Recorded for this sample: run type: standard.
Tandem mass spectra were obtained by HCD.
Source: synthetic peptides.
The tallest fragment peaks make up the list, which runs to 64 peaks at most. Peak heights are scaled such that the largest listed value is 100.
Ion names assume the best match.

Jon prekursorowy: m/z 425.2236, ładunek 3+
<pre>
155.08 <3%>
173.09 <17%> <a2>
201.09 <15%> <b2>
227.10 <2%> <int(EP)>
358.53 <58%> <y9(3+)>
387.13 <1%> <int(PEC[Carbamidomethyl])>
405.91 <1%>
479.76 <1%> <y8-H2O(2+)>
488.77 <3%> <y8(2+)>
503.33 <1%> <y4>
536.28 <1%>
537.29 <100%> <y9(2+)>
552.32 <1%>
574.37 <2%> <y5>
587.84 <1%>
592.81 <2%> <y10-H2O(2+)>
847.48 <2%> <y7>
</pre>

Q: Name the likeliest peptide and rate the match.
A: {"AEPEC[Carbamidomethyl]LASKLR": 0.99}